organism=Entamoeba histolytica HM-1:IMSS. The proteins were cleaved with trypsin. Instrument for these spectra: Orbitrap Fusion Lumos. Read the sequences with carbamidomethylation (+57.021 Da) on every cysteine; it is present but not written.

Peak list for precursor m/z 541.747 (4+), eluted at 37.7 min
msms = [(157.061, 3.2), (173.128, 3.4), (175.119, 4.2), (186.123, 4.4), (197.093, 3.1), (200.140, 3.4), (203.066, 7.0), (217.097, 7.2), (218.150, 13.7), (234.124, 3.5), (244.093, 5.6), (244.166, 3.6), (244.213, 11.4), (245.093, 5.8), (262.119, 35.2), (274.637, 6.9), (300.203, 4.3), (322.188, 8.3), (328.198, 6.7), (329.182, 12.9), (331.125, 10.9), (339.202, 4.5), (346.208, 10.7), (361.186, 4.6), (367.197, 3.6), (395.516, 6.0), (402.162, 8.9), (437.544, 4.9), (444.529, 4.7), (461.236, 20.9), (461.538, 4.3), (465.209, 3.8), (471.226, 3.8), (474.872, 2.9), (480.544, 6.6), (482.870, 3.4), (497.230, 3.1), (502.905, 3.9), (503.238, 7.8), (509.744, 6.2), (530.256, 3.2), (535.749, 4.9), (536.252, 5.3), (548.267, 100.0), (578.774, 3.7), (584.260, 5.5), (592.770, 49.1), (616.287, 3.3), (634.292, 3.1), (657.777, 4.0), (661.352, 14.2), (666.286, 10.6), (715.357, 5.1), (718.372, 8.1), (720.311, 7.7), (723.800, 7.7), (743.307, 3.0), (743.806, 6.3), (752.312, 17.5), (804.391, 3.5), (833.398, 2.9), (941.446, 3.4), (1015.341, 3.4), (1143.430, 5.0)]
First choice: FNVKDEAHENM[Oxidation]DGLSDQAK
Conf.: secure
Lower-ranked matches: none in contention
PTMs: oxidation on M11
Molecular formula: C89H138N26O35S
Calculated mass: 2162.9539 Da
Bonds covered: 13 of 18
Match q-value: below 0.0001
Organism: Entamoeba histolytica
Measured neutral mass: 2162.959 Da
Peaks accounted for: {"548.267": "y5", "592.770": "b10++", "262.119": "b2", "461.236": "y4", "752.312": "b13++", "661.352": "y6", "218.150": "y2", "329.182": "y3-NH3", "331.125": "internal-SDQ", "346.208": "y3", "666.286": "b11++", "402.162": "internal-SDQA", "718.372": "y7", "723.800": "b12++", "203.066": "internal-SD", "274.637": "y5++", "328.198": "y3-H2O", "743.806": "b13-NH3++", "395.516": "b10+++", "245.093": "b2-NH3", "244.093": "internal-EN", "584.260": "b10-NH3++", "536.252": "b9++ isotope", "535.749": "b9++", "444.529": "b11+++", "361.186": "b3", "657.777": "b11-NH3++", "471.226": "b8++", "804.391": "b7", "234.124": "a2", "200.140": "y2-H2O", "941.446": "b8", "482.870": "b12+++", "530.256": "y5-H2O", "743.307": "b13-H2O++", "833.398": "y8"}